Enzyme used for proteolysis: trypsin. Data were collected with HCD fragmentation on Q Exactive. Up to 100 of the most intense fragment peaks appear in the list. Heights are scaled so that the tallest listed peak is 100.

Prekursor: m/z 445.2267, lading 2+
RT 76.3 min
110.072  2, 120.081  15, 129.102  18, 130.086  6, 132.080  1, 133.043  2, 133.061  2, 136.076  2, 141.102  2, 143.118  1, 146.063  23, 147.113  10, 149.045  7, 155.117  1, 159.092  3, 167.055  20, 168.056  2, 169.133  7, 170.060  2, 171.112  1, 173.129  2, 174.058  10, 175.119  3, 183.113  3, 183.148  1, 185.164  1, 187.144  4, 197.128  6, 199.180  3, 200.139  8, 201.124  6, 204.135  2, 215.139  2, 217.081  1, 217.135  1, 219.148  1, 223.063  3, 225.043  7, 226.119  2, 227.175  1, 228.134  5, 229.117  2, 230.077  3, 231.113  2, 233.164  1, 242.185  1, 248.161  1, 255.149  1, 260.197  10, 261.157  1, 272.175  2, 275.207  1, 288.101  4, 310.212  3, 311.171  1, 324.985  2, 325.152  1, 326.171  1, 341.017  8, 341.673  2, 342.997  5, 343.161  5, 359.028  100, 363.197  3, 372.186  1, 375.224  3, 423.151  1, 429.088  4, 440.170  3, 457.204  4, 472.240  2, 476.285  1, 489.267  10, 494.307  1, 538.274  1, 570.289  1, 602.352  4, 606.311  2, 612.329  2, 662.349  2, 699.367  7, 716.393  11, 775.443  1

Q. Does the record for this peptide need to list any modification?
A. Yes, the following: acetylation on the N-terminus.

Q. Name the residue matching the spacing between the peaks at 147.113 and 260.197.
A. The observed gap, 113.084, agrees with the residue mass of leucine or isoleucine (L/I), 113.084.

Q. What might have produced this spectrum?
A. (ac)-MNINDLK
Confidence: 99%

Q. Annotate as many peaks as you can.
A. y1-H2O 129.102 | y1-NH3 130.086 | a1 146.063 | y1 147.113 | b1 174.058 | y2-H2O 242.185 | y2 260.197 | b2 288.101 | internal IND 343.161 | y3 375.224 | internal NIND 457.204 | y4-NH3 472.240 | y4 489.267 | y5 602.352 | y6-NH3 699.367 | y6 716.393

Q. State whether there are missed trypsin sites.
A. Missed cleavages: none.

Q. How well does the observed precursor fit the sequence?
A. The error is +1.5 ppm relative to the theoretical m/z of 445.2260.

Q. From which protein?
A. UDP-N-acetylhexosamine pyrophosphorylase (UAP1, Q16222), residues 1 to 7.